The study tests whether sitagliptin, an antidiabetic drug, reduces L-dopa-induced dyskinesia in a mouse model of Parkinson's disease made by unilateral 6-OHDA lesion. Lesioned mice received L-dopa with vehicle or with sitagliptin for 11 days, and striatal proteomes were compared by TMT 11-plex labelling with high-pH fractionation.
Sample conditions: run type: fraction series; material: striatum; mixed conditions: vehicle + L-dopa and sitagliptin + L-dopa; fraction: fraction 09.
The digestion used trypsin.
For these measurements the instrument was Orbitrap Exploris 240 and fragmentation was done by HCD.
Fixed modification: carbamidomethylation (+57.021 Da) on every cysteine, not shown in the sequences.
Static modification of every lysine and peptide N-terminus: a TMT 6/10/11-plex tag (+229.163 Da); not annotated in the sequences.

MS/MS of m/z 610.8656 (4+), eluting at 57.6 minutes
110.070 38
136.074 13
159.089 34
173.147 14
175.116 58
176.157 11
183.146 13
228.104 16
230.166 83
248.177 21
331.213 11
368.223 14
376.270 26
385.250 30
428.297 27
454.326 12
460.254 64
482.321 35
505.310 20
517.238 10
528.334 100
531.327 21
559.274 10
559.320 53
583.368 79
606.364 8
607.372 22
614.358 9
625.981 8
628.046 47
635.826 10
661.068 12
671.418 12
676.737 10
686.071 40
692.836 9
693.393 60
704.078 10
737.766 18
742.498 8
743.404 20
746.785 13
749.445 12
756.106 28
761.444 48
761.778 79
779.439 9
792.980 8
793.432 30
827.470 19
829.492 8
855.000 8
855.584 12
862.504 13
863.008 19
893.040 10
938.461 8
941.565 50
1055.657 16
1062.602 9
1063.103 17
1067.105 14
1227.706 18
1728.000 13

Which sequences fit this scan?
{"TEVPSLKGDAEIKPLR": "99%"}

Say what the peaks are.
175.116 [y1] | 230.166 [intact tag] | 331.213 [b1] | 368.223 [y3-NH3] | 385.250 [y3] | 428.297 [y5++] | 460.254 [b2] | 528.334 [y7++] | 531.327 [a3] | 559.320 [b3] | 606.364 [p-H2O++++] | 607.372 [b7++] | 614.358 [y9++] | 628.046 [y13+++] | 661.068 [y14+++] | 671.418 [internal AEIK] | 686.071 [b13+++] | 693.393 [b9++] | 704.078 [y15+++] | 742.498 [y4] | 743.404 [b5] | 792.980 [y10++] | 793.432 [b11++] | 827.470 [internal PSLKGD] | 855.584 [y5] | 893.040 [y12++] | 941.565 [y13++] | 1055.657 [y7] | 1227.706 [y9]

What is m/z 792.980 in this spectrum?
m/z 792.980 is assigned as y10++, that is, the last 10 residues (KGDAEIKPLR), charge 2+.

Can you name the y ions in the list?
y1, y3, y4, y5, y7, y9, y10, y12, y13, y14 and y15.

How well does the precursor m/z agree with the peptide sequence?
Since the calculated m/z is 610.8740, the error works out to -13.8 ppm.

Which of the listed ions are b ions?
b1, b2, b3, b5, b7, b9, b11 and b13.